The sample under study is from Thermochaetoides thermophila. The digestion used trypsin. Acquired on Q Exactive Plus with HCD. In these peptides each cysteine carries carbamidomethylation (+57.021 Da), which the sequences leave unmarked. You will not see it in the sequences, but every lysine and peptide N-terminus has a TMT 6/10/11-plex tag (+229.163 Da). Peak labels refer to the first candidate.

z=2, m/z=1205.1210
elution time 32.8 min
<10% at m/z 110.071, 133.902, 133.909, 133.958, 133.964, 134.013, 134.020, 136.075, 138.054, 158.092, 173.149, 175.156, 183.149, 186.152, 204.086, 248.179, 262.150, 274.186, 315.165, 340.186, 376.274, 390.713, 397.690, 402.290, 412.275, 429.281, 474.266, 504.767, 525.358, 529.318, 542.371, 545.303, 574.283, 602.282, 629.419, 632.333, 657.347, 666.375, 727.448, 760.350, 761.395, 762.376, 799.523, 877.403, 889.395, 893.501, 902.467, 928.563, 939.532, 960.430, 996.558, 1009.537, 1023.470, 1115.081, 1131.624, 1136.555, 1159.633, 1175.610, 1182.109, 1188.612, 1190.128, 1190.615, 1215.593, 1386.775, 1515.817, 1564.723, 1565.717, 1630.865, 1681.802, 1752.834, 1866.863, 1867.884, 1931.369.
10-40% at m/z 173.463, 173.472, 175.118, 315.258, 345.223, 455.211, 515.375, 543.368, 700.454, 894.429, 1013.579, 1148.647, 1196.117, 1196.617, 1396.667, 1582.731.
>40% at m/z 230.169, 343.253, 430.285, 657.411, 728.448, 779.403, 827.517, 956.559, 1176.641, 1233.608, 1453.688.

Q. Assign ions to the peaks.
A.
175.118	y(1)
274.186	y(2)
345.223	y(3)
474.266	y(4)
545.303	y(5)
632.333	y(6)
779.403	y(7)
894.429	y(8)
1023.470	y(9)
1136.555	y(10)
1233.608	y(11)
1396.667	y(12)
1453.688	y(13)
1582.731	y(14)
1681.802	y(15)
1752.834	y(16)
343.253	b(1)
430.285	b(2)
543.368	b(3)
657.411	b(4)
728.448	b(5)
827.517	b(6)
956.559	b(7)
1013.579	b(8)
1176.641	b(9)
1386.775	b(11)
1515.817	b(12)
158.092	y(1)-NH3
761.395	y(7)-H2O
762.376	y(7)-NH3
877.403	y(8)-NH3
1215.593	y(11)-H2O
1564.723	y(14)-H2O
1565.717	y(14)-NH3
412.275	b(2)-H2O
525.358	b(3)-H2O
939.532	b(7)-NH3
996.558	b(8)-NH3
315.258	a(1)
402.290	a(2)
515.375	a(3)
629.419	a(4)
700.454	a(5)
799.523	a(6)
928.563	a(7)
1148.647	a(9)
1196.117	precursor-H2O++
1196.617	precursor-NH3++
315.165	internal SIN
340.186	internal PLE
455.211	internal PLED
602.282	internal PLEDF
136.075	imm Y
230.169	tag ion

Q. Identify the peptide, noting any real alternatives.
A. LSINAVEGYPLEDFSAEAVR
Match probability: 0.99

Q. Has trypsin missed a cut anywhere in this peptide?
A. It has none.